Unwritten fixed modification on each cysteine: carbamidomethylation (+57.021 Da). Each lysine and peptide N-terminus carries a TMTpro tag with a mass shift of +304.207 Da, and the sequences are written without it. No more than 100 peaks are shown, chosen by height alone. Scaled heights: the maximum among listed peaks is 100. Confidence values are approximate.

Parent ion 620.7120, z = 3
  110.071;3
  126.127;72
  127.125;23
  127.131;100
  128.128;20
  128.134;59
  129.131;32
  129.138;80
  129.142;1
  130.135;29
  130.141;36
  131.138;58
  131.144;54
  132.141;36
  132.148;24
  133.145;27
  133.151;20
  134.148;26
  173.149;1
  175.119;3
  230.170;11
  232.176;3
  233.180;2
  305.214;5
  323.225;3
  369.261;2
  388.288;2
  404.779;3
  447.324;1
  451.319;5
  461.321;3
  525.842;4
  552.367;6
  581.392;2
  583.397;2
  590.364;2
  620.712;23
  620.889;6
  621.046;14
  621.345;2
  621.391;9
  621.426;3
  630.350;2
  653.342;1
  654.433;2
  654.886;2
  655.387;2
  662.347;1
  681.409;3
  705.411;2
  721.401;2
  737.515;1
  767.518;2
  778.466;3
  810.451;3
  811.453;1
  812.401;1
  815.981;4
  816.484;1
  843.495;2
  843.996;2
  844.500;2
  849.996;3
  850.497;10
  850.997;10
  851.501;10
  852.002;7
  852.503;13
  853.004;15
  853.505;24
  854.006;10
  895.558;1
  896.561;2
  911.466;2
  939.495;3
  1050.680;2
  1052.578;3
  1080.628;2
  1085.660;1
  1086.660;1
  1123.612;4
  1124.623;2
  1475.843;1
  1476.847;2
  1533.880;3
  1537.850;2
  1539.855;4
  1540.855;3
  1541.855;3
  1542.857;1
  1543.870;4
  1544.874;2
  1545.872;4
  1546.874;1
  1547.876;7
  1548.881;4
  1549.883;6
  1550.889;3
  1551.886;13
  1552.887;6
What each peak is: y1 at 451.32 | y2 at 552.37 | y3 at 681.41 | y4 at 810.45 | y5 at 939.50 | y6 at 1052.58 | y7 at 1123.61 | b1 at 737.52 | b1++ at 369.26 | b2++ at 404.78 | b3++ at 461.32 | b4 at 1050.68 | b4++ at 525.84 | b5++ at 590.36 | b6++ at 654.89 | b7++ at 705.41 | prec+++ at 620.71 | cleaved tag at 305.21 | reporter at 126.13 | reporter at 127.13 | reporter at 127.13 | reporter at 128.13 | reporter at 128.13 | reporter at 129.13 | reporter at 129.14 | reporter at 129.14 | reporter at 130.14 | reporter at 130.14 | reporter at 131.14 | reporter at 131.14 | reporter at 132.14 | reporter at 132.15 | reporter at 133.15 | reporter at 133.15 | reporter at 134.15 | prec+++ 13C at 621.05 | b6++ 13C at 655.39 | y4 13C at 811.45 | y7 13C at 1124.62
ID: KALEEETK
Certainty: secure
Formula: C64[13C]21H145N13[15N]6O25; Monoisotopic mass: 1859.1186 Da; Precursor mass error: -2.4 ppm; Explained intensity: 76%; Residues whose order the peaks leave open: none

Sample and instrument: The sample was obtained from Homo sapiens. Peptides were generated by digestion with trypsin. Recorded with HCD fragmentation (instrument: Orbitrap Exploris 480).